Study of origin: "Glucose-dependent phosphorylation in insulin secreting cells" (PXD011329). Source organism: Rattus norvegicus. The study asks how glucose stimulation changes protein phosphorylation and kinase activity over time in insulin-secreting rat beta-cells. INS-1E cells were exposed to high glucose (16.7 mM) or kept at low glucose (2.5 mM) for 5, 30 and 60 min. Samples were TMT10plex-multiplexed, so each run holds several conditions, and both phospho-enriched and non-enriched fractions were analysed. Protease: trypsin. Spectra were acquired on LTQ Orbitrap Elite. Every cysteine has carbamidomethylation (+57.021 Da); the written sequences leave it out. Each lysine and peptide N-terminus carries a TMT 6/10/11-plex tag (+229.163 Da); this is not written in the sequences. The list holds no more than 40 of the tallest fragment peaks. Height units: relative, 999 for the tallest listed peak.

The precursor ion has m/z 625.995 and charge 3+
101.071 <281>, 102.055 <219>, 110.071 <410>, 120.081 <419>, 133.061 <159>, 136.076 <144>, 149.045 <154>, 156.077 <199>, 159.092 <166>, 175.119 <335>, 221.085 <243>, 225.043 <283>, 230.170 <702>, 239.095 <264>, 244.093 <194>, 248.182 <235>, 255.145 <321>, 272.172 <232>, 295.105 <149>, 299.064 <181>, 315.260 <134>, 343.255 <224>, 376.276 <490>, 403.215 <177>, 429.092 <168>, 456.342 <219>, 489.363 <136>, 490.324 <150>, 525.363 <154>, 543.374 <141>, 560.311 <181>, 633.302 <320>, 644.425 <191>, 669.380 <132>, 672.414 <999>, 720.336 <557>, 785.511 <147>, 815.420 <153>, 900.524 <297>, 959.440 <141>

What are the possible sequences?
LLSELDQQSTEMPR (confidence 0.99)

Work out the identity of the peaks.
175.119: y1; 272.172: y2; 403.215: y3; 633.302: y5; 720.336: y6; 343.255: b1; 456.342: b2; 543.374: b3; 672.414: b4; 785.511: b5; 900.524: b6; 255.145: y2-NH3; 959.440: y8-NH3; 525.363: b3-H2O; 315.260: a1; 244.093: internal DQ; 101.071: immonium Q; 102.055: immonium E; 230.170: cleaved tag